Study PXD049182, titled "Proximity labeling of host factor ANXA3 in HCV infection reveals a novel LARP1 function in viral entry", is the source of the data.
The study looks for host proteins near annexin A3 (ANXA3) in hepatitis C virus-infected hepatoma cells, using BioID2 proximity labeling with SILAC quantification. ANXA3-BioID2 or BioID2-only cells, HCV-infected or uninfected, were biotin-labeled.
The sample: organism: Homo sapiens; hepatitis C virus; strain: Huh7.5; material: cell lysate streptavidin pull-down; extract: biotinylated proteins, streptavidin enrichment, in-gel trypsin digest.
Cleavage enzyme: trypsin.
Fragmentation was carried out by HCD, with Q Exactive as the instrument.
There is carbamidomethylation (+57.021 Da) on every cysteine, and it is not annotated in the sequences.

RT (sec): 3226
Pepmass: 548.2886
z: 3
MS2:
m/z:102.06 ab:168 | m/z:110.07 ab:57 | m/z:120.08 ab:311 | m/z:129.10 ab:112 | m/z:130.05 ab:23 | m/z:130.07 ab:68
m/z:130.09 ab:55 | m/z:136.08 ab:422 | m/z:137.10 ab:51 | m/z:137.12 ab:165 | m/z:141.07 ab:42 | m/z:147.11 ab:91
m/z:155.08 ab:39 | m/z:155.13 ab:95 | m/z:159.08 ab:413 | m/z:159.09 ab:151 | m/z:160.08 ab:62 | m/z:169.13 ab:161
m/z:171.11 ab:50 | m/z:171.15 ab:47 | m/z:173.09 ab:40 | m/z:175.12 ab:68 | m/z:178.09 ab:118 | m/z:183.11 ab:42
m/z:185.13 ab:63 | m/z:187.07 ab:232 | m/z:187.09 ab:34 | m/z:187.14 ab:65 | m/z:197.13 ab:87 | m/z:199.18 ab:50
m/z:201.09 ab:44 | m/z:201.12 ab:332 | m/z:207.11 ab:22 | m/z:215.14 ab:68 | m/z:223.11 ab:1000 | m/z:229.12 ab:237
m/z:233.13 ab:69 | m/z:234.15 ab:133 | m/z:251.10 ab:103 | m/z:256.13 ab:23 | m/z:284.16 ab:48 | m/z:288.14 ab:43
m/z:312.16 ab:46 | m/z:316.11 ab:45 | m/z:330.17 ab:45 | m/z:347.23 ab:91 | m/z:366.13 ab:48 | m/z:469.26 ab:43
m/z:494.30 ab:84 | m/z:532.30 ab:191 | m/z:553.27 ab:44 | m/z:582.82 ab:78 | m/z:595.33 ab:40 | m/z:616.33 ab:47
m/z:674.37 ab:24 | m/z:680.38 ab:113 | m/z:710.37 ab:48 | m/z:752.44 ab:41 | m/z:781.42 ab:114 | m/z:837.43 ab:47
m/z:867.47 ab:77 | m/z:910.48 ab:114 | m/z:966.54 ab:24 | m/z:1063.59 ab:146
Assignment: SYDLTPVDK[Label:13C(6)15N(2)]FWQK[Label:13C(6)15N(2)] 99%
Modifications: a heavy SILAC label on K9 and a heavy SILAC label on K13; Bond coverage: 10 of 12; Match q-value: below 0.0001; Source protein: Sec1 family domain-containing protein 1 (SCFD1, Q8WVM8); Residues: 316-328
Peak assignments:
m/z 223.11: a2
m/z 136.08: immonium Y
m/z 120.08: immonium F
m/z 532.30: y8++
m/z 137.12: y1-H2O
m/z 159.09: immonium W
m/z 1063.59: y8
m/z 251.10: b2
m/z 155.13: y1
m/z 582.82: y9++
m/z 867.47: y6
m/z 366.13: b3
m/z 616.33: y4
m/z 312.16: PVD internal
m/z 330.17: DLT internal
m/z 469.26: y3
m/z 752.44: y5
m/z 595.33: PVDK[Label:13C(6)15N(2)]F internal
m/z 966.54: y7